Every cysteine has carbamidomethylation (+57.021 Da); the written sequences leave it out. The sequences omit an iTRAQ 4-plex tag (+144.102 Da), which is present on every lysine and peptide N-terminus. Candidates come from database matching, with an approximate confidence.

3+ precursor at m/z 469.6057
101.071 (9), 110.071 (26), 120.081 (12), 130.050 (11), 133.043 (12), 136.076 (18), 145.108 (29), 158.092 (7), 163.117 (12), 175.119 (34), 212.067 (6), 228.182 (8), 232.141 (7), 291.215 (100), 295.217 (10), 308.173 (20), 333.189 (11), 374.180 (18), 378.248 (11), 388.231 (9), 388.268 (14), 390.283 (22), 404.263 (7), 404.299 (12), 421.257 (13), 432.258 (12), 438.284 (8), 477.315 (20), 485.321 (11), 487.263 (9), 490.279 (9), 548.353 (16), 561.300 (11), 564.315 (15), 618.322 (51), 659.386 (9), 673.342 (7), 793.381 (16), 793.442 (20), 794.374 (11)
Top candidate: STVEGIQASVK - confident
Formula: C55[13C]6H107N15[15N]2O20; Calculated monoisotopic mass: 1405.8020 Da; Mass error: -4.8 ppm; Bonds covered: 9 of 10; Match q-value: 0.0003; From protein: Vinculin (Vcl, Q64727); Protein positions: 656-666; Neutral mass: 1405.795 Da; Stretches of unproven order: I6-Q7
Peak annotations:
* 291.215 = y1+
* 390.283 = y2+
* 477.315 = y3+
* 548.353 = y4+
* 232.141 = b1+
* 333.189 = b2+
* 432.258 = b3+
* 561.300 = b4+
* 618.322 = b5+
* 659.386 = y5-NH3+
* 404.263 = a3+
* 101.071 = imm. Q
* 145.108 = cleaved tag

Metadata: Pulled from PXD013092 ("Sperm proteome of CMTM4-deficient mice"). Organism(s): Mus musculus. Recorded for this sample: material: sperm; itraq mix: Cmtm4 knockout and wild type. Peptides were generated by digestion with trypsin. Instrument of acquisition: Q Exactive.